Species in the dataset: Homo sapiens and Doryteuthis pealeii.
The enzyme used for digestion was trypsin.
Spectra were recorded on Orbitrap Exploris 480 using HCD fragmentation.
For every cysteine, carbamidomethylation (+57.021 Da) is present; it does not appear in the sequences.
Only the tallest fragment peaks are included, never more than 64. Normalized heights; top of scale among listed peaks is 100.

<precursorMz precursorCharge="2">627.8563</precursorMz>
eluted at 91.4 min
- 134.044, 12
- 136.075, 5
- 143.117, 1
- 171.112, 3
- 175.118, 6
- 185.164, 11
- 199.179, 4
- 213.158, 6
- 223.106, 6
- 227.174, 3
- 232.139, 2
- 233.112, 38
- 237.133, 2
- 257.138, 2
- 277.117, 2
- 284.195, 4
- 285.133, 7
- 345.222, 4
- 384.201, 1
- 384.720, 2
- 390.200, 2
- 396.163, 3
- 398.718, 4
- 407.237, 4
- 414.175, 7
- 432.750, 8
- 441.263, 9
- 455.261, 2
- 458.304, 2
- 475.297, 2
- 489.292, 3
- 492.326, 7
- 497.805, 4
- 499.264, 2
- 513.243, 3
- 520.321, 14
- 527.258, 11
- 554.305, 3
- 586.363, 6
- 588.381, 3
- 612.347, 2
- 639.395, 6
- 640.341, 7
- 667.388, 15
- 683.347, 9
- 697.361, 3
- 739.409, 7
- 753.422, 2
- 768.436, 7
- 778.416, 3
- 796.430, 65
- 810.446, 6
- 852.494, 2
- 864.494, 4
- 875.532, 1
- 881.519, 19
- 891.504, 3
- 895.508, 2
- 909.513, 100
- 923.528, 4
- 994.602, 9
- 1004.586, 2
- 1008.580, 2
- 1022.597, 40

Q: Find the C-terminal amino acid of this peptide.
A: Aspartate (D)

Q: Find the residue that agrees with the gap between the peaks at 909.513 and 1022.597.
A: The distance between the peaks is 113.084, which fits the residue mass of leucine or isoleucine (L/I), 113.084.

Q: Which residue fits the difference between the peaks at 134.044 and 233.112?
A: Observed difference: 99.068. Matching residue: valine (V). Residue mass: 99.068.

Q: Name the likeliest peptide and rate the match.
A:
1) LGLVHFELLVD	near certain

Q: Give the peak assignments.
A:
- y1, 134.044
- a2, 143.117
- b2, 171.112
- int(LV-CO), 185.164
- int(LL-CO), 199.179
- int(LV), 213.158
- int(LL), 227.174
- y2, 233.112
- int(VH), 237.133
- int(HF-CO), 257.138
- int(FE), 277.117
- b3, 284.195
- int(HF), 285.133
- int(VHF), 384.201
- int(FEL), 390.200
- int(HFE-H2O), 396.163
- b7 2+, 398.718
- int(GLVH), 407.237
- int(HFE), 414.175
- y4-H2O, 441.263
- b8 2+, 455.261
- a5, 492.326
- int(VHFE), 513.243
- b5, 520.321
- int(HFEL), 527.258
- a6, 639.395
- b6, 667.388
- a7, 768.436
- b7-H2O, 778.416
- b7, 796.430
- a8, 881.519
- b8-H2O, 891.504
- b8, 909.513
- a9, 994.602
- b9-H2O, 1004.586
- b9, 1022.597

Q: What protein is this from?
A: Na+/K+ ATPase beta subunit (A4LAB0, Doryteuthis pealeii), residues 291 to 301.